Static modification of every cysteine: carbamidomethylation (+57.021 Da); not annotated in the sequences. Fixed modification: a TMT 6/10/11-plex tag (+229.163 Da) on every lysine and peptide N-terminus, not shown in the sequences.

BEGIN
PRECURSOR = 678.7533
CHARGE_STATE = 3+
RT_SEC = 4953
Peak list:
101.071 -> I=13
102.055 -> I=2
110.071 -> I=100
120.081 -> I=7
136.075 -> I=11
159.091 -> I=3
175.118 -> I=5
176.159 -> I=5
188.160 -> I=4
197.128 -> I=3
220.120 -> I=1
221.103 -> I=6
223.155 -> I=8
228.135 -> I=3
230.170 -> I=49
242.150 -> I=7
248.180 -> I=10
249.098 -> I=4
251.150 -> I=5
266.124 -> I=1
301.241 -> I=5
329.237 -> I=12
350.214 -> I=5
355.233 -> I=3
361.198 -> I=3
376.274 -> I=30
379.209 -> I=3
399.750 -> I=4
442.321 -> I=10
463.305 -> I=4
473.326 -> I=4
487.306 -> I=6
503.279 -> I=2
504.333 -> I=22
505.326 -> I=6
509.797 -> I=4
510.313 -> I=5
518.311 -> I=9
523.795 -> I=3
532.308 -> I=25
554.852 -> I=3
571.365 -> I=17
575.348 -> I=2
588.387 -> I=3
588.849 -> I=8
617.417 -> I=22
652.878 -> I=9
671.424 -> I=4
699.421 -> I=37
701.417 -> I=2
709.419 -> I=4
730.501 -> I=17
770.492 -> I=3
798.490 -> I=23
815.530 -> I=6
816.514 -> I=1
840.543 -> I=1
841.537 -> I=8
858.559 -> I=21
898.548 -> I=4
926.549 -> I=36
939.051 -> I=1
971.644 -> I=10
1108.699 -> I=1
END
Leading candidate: VLEQVQHIQLLQK, 0.99
Elemental formula: C87[13C]8H162N22[15N]2O24
Monoisotopic mass: 2033.2403 Da
Precursor error: -1.1 ppm
Matched intensity: 82%
Bonds covered: 12 of 12
Protein's organism: Felis catus
Neutral mass: 2033.238 Da
Fragment assignments:
101.071  Imm-Q
102.055  Imm-E
110.071  Imm-H
223.155  internal HI-CO
228.135  internal QV
230.170  tag ion
242.150  internal IQ
251.150  internal HI
266.124  internal QH
301.241  a1
329.237  b1
355.233  internal IQL
376.274  y1
379.209  internal QHI
442.321  b2
487.306  y2-NH3
504.333  y2
523.795  b7-NH3++
532.308  b7++
554.852  y7++
571.365  b3
588.849  b8++
617.417  y3
652.878  b9++
671.424  a4
699.421  b4
709.419  b10++
730.501  y4
770.492  a5
798.490  b5
841.537  y5-NH3
858.559  y5
898.548  a6
926.549  b6
971.644  y6
1108.699  y7

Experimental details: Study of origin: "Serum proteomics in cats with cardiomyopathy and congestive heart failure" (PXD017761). The origin of the sample is Felis catus. Conditions of this sample: material: serum. The proteins had been digested by trypsin. These spectra were measured on Q Exactive.